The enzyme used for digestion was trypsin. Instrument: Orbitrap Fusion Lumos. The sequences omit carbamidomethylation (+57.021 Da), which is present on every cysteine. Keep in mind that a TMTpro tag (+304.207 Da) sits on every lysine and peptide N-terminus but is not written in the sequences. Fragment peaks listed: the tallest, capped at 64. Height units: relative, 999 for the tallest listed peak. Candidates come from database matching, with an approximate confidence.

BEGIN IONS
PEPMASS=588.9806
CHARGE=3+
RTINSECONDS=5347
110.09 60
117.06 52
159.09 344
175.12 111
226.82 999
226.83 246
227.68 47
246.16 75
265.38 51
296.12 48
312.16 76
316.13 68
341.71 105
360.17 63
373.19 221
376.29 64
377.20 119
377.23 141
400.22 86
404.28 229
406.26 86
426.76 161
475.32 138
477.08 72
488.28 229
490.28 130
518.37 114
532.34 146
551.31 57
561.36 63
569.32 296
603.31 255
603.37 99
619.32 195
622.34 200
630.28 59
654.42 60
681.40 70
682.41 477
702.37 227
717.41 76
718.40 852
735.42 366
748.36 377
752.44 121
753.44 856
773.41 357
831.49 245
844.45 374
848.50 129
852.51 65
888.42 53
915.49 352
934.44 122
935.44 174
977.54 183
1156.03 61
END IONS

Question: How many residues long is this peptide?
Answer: 13 residues long.

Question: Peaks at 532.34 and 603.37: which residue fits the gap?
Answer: With a residue mass of 71.04, alanine (A) matches the gap of 71.03.

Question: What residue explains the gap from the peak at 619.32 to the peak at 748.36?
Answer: Measured gap 129.04 versus residue mass 129.04: a match to glutamate (E).

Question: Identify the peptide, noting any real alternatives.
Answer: VAGADLWEELMAR
Chance of being right: 99%

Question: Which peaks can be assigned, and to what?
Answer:
- 175.12: y1
- 246.16: y2
- 377.20: y3
- 490.28: y4
- 619.32: y5
- 748.36: y6
- 934.44: y7
- 404.28: b1
- 475.32: b2
- 532.34: b3
- 603.37: b4
- 718.40: b5
- 831.49: b6
- 360.17: y3-NH3
- 376.29: a1
- 159.09: immonium W
Further peaks fit a co-eluting peptide: TYLAVAAAVDALER [z=3] - y4 488.28, b2 569.32, y5 603.31, b3 682.41, y6 702.37, b4 753.44, y7 773.41, y8 844.45, b5 852.51, y9 915.49